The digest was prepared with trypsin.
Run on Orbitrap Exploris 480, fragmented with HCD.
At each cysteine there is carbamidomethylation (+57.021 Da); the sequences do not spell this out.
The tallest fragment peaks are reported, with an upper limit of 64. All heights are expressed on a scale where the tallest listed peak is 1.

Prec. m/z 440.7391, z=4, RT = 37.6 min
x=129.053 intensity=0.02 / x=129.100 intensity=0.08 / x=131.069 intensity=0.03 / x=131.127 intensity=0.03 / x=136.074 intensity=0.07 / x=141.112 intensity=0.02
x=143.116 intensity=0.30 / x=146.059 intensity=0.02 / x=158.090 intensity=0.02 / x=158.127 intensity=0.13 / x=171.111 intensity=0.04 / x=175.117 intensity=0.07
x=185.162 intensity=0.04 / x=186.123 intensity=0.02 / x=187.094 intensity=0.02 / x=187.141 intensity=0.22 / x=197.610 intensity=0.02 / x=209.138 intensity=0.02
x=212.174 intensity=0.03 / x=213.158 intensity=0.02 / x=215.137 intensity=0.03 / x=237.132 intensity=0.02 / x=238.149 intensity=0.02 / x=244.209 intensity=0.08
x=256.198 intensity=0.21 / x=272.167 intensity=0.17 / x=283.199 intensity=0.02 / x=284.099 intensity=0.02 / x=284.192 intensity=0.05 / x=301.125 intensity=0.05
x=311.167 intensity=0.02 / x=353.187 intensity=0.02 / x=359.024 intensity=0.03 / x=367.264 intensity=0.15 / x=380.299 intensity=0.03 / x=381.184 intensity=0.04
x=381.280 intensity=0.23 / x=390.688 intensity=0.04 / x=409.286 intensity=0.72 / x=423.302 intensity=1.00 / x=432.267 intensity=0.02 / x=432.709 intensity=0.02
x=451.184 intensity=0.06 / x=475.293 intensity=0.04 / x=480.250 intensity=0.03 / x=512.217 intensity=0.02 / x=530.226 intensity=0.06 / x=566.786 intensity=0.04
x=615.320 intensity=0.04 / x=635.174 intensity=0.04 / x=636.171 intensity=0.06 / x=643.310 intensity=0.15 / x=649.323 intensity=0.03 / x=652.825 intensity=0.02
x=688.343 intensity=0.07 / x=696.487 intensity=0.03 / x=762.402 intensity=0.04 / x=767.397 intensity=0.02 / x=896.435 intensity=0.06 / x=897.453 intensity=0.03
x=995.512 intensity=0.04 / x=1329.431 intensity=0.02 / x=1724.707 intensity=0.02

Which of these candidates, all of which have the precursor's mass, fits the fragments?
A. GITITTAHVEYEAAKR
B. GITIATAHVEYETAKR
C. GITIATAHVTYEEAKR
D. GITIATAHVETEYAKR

The peptide is GITIATAHVEYETAKR (B). Matched b and y ion counts: 3 for A, 10 for B, 7 for C and 8 for D.

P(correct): 99%
Annotated peaks: y1 +R 175.12; y4 +TAK 475.29; y4++ 238.15; y6 +YE 767.40; y7 +E 896.44; y8 +V 995.51; y9++ +H 566.79; y11++ +TA 652.83; y12++ +A 688.34; b2 +GI 171.11; b12++ 643.31; y1-NH3 158.09; a2 143.12; immonium Y 136.07